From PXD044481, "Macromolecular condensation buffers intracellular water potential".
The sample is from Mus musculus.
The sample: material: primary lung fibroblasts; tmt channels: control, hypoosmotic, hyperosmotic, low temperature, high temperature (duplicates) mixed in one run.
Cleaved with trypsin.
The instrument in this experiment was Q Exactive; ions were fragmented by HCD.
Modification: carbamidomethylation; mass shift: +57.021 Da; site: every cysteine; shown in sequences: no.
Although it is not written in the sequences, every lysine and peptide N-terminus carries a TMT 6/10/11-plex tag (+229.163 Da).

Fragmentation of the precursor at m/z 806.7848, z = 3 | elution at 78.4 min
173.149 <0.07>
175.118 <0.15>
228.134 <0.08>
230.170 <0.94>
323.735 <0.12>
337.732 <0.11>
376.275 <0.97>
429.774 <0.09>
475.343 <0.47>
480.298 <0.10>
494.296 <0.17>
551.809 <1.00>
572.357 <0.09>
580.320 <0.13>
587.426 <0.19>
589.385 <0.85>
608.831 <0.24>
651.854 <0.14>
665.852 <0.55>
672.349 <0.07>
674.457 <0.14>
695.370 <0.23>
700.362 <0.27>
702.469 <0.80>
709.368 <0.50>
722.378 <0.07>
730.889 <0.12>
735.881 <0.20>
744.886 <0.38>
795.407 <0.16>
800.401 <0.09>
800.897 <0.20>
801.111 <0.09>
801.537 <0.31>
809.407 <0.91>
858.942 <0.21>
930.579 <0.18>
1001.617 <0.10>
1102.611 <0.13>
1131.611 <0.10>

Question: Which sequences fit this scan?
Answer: KSPSEN(+0.98)GGNSAEVLNVK, 99%

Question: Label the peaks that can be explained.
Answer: 228.13 (LN internal) | 230.17 (whole tag) | 337.73 (b2++) | 376.28 (y1) | 429.77 (b4++) | 475.34 (y2) | 494.30 (b5++) | 551.81 (b6++) | 572.36 (y3-NH3) | 580.32 (b7++) | 587.43 (b1) | 589.39 (y3) | 608.83 (b8++) | 665.85 (b9++) | 674.46 (b2) | 700.36 (b10-H2O++) | 702.47 (y4) | 709.37 (b10++) | 735.88 (b11-H2O++) | 744.89 (b11++) | 800.40 (b12-H2O++) | 800.90 (b12-NH3++) | 801.11 (prec-NH3+++) | 801.54 (y5) | 809.41 (b12++) | 858.94 (b13++) | 930.58 (y6) | 1001.62 (y7) | 1102.61 (b6)

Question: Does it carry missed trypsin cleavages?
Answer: 1, C-terminal to K1.

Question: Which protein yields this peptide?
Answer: Myosin light chain kinase, smooth muscle (Mylk, Q6PDN3), residues 977 to 993.

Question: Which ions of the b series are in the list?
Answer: b1, b2, b4, b5, b6, b7, b8, b9, b10, b11, b12 and b13.

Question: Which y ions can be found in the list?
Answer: y1, y2, y3, y4, y5, y6 and y7.